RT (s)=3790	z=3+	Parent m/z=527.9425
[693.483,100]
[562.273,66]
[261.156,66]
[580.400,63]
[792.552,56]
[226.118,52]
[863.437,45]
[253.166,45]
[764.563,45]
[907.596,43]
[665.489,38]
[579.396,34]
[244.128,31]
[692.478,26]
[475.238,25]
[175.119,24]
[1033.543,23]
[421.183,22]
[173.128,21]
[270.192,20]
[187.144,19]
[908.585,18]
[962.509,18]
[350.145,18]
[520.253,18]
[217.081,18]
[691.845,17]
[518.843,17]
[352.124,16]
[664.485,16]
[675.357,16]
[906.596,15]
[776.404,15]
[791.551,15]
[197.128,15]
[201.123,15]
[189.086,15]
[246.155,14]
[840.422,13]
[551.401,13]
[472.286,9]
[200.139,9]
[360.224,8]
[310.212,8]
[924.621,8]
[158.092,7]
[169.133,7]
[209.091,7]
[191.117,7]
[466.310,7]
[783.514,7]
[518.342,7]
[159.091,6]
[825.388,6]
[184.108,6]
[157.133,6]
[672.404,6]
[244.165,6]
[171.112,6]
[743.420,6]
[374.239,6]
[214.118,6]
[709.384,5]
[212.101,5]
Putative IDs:
  AKPDHAVSTLSGGWR, 0.99
PTMs: none | Formula: C69H108N22O21 | Theoretical neutral mass: 1580.8059 Da | Explained intensity: 25% | Cleavages seen: 9 of 14 | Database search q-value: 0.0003 | Precursor neutral mass: 1580.806 Da
What each peak is: y1-NH3 = 158.09, imm(W) = 159.09, y1 = 175.12, b2 = 200.14, internal-PDH = 350.15, internal-PDHA = 421.18, y4 = 475.24, internal-PDHAV = 520.25, y5 = 562.27, y6 = 675.36, y13++ = 691.85, y7 = 776.40, y8 = 863.44, y9 = 962.51, y10 = 1033.54

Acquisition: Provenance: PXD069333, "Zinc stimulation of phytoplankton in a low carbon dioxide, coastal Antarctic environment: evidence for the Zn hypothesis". Conditions of this sample: organism: marine phytoplankton community (marine metagenome); material: seawater particulate biomass on GFF filter; setting: coastal Antarctic surface ocean, shipboard incubation; treatment: unamended control. Proteins were cut into peptides with trypsin. MS instrument: Orbitrap Fusion.